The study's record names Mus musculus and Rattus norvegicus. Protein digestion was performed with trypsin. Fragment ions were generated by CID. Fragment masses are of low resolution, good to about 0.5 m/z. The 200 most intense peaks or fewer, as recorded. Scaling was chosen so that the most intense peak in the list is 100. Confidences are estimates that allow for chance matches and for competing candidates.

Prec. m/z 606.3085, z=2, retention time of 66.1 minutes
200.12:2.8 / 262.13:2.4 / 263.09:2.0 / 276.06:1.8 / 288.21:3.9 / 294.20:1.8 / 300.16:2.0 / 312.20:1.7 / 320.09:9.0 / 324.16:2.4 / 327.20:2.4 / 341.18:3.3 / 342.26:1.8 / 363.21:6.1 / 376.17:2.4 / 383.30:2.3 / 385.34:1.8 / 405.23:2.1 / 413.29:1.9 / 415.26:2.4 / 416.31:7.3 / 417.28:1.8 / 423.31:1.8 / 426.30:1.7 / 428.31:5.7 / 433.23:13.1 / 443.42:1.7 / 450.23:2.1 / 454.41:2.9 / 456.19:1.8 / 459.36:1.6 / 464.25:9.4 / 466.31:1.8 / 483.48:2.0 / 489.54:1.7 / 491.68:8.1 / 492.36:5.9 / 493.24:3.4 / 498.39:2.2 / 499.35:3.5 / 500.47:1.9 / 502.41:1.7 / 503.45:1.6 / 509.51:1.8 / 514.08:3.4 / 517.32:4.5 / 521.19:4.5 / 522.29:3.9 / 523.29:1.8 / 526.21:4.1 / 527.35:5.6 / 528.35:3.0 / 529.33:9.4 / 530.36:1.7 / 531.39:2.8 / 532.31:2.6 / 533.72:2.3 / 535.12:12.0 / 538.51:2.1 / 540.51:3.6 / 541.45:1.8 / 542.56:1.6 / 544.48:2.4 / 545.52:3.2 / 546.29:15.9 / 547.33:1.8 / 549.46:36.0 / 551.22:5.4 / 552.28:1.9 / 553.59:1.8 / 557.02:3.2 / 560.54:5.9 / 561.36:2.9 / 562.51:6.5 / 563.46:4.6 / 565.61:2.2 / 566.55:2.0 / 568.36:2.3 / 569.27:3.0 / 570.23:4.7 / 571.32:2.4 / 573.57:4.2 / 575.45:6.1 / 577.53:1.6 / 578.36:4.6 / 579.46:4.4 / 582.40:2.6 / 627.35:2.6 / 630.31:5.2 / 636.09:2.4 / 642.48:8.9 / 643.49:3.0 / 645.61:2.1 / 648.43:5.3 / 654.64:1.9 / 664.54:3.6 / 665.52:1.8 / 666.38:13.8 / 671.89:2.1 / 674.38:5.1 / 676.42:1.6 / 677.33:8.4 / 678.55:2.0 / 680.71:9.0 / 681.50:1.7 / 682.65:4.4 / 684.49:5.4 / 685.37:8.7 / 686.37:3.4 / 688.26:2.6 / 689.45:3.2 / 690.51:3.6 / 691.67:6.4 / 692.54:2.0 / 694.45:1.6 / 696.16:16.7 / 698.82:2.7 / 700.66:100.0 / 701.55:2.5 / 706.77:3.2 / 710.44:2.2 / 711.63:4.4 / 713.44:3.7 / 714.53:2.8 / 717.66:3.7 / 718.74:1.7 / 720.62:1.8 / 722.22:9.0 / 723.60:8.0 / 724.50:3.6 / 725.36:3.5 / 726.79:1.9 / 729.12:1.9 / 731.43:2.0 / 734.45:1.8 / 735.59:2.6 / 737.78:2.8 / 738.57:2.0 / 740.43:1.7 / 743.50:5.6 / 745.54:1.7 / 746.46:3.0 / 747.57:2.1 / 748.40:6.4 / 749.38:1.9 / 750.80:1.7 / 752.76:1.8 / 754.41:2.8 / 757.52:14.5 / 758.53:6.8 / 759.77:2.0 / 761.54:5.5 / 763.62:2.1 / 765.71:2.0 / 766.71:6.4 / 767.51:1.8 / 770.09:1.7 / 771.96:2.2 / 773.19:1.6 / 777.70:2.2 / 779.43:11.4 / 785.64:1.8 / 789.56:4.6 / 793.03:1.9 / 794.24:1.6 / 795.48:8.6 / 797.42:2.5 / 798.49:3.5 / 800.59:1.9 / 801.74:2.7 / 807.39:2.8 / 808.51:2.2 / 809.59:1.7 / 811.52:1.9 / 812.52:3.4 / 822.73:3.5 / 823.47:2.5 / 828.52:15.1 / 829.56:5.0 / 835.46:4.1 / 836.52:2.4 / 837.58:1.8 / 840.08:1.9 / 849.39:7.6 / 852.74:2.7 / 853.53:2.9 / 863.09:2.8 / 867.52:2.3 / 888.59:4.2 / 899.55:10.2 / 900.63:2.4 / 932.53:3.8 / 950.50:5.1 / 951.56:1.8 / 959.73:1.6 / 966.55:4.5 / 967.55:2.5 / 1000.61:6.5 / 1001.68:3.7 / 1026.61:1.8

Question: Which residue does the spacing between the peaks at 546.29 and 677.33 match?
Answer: The distance between the peaks is 131.04, which fits the residue mass of methionine (M), 131.04.

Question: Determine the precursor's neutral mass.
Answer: Applying (m/z − 1.00728) × 2 yields 1210.602 Da.

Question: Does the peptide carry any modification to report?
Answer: Yes, it carries formylation on the N-terminus.

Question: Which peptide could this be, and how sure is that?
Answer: (+27.99)-AYGILMATTSR, 90%

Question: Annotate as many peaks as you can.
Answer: y2 at 262.13 | b3 at 320.09 | y3 at 363.21 | a4 at 405.23 | b4 at 433.23 | y4 at 464.25 | y5-H2O at 517.32 | b5 at 546.29 | b5 isotope at 547.33 | y6 at 666.38 | b6 at 677.33 | b7 at 748.40 | b7 isotope at 749.38 | y7 at 779.43 | b8 at 849.39 | b9 at 950.50 | b9 isotope at 951.56